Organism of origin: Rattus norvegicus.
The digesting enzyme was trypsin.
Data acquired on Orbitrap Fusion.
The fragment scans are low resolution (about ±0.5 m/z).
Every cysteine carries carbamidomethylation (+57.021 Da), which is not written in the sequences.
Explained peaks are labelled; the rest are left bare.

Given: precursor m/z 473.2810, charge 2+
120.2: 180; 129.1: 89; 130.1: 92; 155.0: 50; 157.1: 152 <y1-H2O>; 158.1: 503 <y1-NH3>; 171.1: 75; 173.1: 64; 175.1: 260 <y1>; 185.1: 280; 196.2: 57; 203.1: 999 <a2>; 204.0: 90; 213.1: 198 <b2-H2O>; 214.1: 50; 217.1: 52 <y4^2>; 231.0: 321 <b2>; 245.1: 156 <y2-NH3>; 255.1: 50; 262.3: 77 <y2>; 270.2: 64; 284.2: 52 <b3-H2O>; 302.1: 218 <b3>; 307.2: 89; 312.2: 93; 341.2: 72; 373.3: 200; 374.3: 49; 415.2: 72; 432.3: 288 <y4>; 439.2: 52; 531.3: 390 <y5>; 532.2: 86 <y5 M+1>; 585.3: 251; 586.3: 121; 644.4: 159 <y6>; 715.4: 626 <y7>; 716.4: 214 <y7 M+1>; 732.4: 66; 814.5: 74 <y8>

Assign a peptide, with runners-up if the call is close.
MVAIVGLSR
Probability: 99%

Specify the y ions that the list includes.
y1, y2, y4, y5, y6, y7 and y8.